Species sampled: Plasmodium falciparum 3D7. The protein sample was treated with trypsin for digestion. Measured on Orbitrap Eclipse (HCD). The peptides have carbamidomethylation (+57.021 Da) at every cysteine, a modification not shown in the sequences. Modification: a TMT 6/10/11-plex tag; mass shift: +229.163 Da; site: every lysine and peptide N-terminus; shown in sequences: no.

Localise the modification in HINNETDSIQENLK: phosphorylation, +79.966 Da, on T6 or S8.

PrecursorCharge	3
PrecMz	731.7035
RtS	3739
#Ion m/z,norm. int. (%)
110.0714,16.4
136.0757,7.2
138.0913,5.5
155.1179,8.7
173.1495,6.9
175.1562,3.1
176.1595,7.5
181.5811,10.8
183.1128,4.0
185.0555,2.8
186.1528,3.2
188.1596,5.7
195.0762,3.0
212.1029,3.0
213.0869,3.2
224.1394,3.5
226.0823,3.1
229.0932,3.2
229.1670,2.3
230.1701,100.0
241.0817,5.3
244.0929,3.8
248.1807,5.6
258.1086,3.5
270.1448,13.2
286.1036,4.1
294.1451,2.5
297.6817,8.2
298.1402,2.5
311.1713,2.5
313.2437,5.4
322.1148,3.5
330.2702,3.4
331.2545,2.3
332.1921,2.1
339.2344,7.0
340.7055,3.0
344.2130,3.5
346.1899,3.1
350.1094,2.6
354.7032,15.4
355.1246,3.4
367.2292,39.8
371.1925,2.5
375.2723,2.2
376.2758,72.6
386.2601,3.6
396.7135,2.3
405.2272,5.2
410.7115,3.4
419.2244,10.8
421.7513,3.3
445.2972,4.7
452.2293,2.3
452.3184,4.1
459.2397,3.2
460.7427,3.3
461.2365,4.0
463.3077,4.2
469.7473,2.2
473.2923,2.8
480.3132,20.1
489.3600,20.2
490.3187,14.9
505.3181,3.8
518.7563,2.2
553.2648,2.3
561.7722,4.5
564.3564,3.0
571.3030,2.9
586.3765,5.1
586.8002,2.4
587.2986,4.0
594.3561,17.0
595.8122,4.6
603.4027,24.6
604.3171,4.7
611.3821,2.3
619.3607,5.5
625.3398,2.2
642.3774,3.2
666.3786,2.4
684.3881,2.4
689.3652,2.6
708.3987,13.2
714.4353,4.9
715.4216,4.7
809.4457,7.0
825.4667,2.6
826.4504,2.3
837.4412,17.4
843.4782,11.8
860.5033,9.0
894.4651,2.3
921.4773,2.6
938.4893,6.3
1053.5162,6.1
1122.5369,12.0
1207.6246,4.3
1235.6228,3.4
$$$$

The modification sits at S8, so the peptide is HINNETDS(+79.97)IQENLK. b_6²⁺ at 469.7473, b_6 at 938.4893 and b_7 at 1053.5162: consistent with S8, not with T6.

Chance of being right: 0.99
Fragment matches: 110.0714 -> immonium H, 226.0823 -> int NE-H2O, 229.0932 -> int NN, 230.1701 -> cleaved tag, 244.0929 -> int NE, 258.1086 -> int QE, 297.6817 -> b_3²⁺, 339.2344 -> a_1, 346.1899 -> b_4-NH3²⁺, 354.7032 -> b_4²⁺, 367.2292 -> b_1, 371.1925 -> int IQE, 376.2758 -> y_1, 410.7115 -> b_5-NH3²⁺, 419.2244 -> b_5²⁺, 421.7513 -> y_5-H2O²⁺, 452.3184 -> a_2, 460.7427 -> b_6-H2O²⁺, 461.2365 -> b_6-NH3²⁺, 469.7473 -> b_6²⁺, 480.3132 -> b_2, 489.3600 -> y_2, 561.7722 -> b_8-H3PO4²⁺, 586.3765 -> y_3-NH3, 594.3561 -> b_3, 603.4027 -> y_3, 708.3987 -> b_4, 714.4353 -> y_4-H2O, 715.4216 -> y_4-NH3, 809.4457 -> a_5, 837.4412 -> b_5, 843.4782 -> y_5-NH3, 860.5033 -> y_5, 938.4893 -> b_6, 1053.5162 -> b_7, 1122.5369 -> b_8-H3PO4, 1235.6228 -> b_9-H3PO4